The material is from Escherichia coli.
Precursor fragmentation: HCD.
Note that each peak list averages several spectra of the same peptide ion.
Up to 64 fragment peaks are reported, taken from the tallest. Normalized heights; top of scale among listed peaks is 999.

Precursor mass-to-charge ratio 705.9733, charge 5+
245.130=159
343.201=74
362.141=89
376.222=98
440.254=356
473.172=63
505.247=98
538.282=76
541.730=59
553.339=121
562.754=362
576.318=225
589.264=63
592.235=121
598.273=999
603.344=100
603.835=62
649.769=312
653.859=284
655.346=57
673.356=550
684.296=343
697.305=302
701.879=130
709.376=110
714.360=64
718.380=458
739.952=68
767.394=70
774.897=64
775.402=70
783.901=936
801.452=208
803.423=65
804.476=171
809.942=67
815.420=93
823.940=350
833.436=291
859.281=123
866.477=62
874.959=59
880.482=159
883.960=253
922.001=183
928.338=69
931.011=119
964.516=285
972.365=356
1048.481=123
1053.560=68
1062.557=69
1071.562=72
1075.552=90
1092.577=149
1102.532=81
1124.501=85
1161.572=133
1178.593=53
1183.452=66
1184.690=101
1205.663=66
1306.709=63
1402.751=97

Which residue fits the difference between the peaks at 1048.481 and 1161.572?
The residue matching the gap of 113.091 is leucine or isoleucine (L/I), residue mass 113.084.

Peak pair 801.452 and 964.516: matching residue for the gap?
The match is tyrosine (Y): gap 163.064, residue mass 163.063.

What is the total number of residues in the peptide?
It contains 31 residues.

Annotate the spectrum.
783.901 y14^2+; 718.380 y13^2+; 823.940 b14^2+; 833.436 y15^2+; 964.516 y9; 653.859 y12^2+; 883.960 y16^2+; 576.318 b5; 801.452 y8; 922.001 b16-18^2+; 245.130 PF internal; 880.482 b15^2+; 1092.577 y10; 1161.572 b10; 701.879 b12^2+; 1048.481 b9; 931.011 b16^2+; 709.376 y13-18^2+; 376.222 y4; 1402.751 b12; 815.420 b14-17^2+; 1075.552 y10-17; 362.141 MET internal; 538.282 y10-17^2+; 343.201 TLQ internal; 775.402 y14-18^2+ iso1; 1062.557 y19^2+; 1053.560 y19-18^2+; 1205.663 y11; 774.897 y14-18^2+; 714.360 PEMDIK internal; 473.172 PEMD internal; 1306.709 y12; 874.959 y16-18^2+

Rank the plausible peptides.
VKGQYPEMDIKIPFLTVMETLQYKPAESAAK (99%)

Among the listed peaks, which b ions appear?
b5, b9, b10, b12, b14, b15 and b16.